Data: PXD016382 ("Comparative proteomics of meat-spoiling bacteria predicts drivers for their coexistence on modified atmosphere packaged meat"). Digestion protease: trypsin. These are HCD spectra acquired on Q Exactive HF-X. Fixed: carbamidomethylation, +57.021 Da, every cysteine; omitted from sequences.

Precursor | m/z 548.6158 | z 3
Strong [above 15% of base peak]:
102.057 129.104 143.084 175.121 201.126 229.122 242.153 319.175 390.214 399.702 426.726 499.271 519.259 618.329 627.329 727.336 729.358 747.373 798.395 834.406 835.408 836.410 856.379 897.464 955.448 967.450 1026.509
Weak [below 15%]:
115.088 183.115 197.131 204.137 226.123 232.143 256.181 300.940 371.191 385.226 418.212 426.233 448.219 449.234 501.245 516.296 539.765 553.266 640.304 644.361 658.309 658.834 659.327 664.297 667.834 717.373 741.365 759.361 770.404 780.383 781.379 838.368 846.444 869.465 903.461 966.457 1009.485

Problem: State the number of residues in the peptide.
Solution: Its length is 15 residues.

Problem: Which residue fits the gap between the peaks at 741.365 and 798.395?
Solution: Gap 57.030: glycine (G), residue mass 57.021.

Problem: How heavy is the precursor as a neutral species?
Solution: Take the m/z, subtract 1.00728, multiply what remains by 3, and you get 1642.826 Da.

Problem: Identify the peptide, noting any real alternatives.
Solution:
1. RVENQNGVEVEASGR	firm

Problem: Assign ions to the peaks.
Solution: 747.373 -> y(7); 798.395 -> b(7); 519.259 -> y(5); 399.702 -> b(7)(2+); 390.214 -> y(4); 618.329 -> y(6); 229.122 -> int(VE); 201.126 -> int(VE-CO); 319.175 -> y(3); 627.329 -> b(5); 1026.509 -> b(9); 499.271 -> b(4); 175.121 -> y(1); 729.358 -> y(7)-H2O; 897.464 -> b(8); 102.057 -> imm E; 741.365 -> b(6); 385.226 -> b(3); 371.191 -> b(6)(2+); 903.461 -> y(9); 232.143 -> y(2); 256.181 -> b(2); 846.444 -> y(8); 1009.485 -> b(9)-NH3; 501.245 -> y(5)-H2O; 869.465 -> a(8); 780.383 -> b(7)-H2O; 449.234 -> b(8)(2+); 770.404 -> a(7)
Probable second peptide in the scan: AAVESSYADGK/2 at m/z 549.27, with 143.084 -> b(2); 204.137 -> y(2); 242.153 -> b(3); 553.266 -> y(5); 640.304 -> y(6); 727.336 -> y(7); 856.379 -> y(8); 955.448 -> y(9)